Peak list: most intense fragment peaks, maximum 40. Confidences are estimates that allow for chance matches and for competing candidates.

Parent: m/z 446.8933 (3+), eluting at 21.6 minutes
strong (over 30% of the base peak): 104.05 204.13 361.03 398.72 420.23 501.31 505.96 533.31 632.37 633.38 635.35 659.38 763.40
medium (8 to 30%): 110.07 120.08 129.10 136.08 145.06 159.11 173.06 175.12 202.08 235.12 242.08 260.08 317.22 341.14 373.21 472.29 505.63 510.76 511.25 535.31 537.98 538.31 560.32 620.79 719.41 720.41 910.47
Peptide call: SNVQFMMPTRK 99%
Modified residues: none
Chemical formula: C57H95N17O16S2
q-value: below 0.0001
Order taken from the database: S1-N2, V3-Q4, P8-K11
Peak assignments: Imm-M = 104.05, Imm-F = 120.08, y(1)-H2O = 129.10, b(2) = 202.08, y(4) = 501.31, y(8)-H2O++ = 510.76, y(8)-NH3++ = 511.25, y(6) = 763.40, y(7) = 910.47

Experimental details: The sample derives from Akkermansia muciniphila ATCC BAA-835. Sample conditions: strain: MucT (ATCC BAA-835); material: cells; medium: basal medium; treatment: vehicle control; time: 12 h. The peptides come from proteins digested with trypsin. Instrument = Orbitrap Exploris 480; fragmentation = HCD.